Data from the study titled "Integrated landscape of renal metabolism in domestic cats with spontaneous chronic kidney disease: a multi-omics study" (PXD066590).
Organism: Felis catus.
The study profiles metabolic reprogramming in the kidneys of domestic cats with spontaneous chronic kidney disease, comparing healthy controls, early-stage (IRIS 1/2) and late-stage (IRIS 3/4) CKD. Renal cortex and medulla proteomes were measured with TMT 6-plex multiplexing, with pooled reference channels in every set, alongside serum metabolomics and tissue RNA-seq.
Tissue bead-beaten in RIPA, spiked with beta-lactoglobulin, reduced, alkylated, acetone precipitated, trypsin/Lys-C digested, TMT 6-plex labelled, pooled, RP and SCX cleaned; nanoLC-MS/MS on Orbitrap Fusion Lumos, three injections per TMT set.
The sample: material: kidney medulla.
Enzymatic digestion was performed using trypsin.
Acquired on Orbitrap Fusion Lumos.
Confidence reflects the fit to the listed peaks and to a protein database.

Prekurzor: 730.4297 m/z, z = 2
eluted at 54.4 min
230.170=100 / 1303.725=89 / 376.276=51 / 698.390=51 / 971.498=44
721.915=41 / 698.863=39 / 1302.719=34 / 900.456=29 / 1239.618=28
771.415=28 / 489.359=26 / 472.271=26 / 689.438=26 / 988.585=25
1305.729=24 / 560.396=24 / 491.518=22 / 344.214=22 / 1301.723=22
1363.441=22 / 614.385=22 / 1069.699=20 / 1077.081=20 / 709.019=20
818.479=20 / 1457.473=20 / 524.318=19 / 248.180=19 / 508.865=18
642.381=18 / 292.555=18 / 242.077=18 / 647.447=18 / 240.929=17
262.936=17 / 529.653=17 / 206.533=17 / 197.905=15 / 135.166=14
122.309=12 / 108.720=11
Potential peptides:
1) (+229.16)-AVENQEALK(+229.16) (prob. 98%)
Chemical formula: C58[13C]8H112N14[15N]2O20
Bond coverage: 4 of 8
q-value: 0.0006
Protein match: Tubulin alpha chain (A0ABI7ZIK5)
Protein positions: 170-178
Neutral mass: 1458.845 Da
Residues the ladder does not order: A1-Q5
Peak assignments: 376.276 (y(1)), 489.359 (y(2)), 560.396 (y(3)), 689.438 (y(4)), 771.415 (b(5)), 900.456 (b(6)), 971.498 (b(7)), 721.915 (p-17(2+)), 230.170 (cleaved tag)